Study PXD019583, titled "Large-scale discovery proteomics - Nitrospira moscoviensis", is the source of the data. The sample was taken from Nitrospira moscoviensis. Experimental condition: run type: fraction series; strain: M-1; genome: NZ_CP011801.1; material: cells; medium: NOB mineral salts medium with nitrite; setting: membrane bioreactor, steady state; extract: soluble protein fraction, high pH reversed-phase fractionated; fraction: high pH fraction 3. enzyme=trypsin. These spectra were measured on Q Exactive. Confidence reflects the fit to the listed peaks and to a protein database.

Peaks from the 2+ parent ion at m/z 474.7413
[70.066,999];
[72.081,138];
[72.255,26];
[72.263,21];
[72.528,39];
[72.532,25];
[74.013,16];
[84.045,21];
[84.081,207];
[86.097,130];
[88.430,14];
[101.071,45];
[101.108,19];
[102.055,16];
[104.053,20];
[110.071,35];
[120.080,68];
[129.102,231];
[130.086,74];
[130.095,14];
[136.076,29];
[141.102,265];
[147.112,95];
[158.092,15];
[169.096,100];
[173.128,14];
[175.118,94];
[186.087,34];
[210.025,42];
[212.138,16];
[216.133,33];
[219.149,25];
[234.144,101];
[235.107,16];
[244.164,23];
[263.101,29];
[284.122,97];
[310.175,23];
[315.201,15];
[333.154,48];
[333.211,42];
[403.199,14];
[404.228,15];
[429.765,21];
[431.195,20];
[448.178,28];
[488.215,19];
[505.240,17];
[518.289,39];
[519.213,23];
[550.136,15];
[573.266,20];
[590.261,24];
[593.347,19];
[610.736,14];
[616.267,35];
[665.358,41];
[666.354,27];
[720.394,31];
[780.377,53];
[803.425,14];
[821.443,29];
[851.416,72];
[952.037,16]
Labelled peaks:
* 147.112 = y(1)
* 234.144 = y(2)
* 333.211 = y(3)
* 518.289 = y(5)
* 665.358 = y(6)
* 780.377 = y(7)
* 851.416 = y(8)
* 169.096 = b(2)
* 284.122 = b(3)
* 431.195 = b(4)
* 488.215 = b(5)
* 616.267 = b(6)
* 129.102 = y(1)-H2O
* 130.086 = y(1)-NH3
* 216.133 = y(2)-H2O
* 315.201 = y(3)-H2O
* 141.102 = a(2)
* 403.199 = a(4)
* 158.092 = int GQ-CO
* 186.087 = int GQ
* 235.107 = int DF-CO
* 263.101 = int DF
* 333.154 = int FGQ
* 448.178 = int DFGQ
* 70.066 = Imm-P
* 72.081 = Imm-V
* 84.045 = Imm-Q-NH3
* 84.081 = Imm-K-NH3
* 101.071 = Imm-Q
* 101.108 = Imm-K
* 120.080 = Imm-F
Peptide: PADFGQVSK, very strong
Modified residues: none
Theoretical neutral mass: 947.4712 Da
Precursor mass error: -3.4 ppm
Bond coverage: 8 of 8
Order taken from the database: none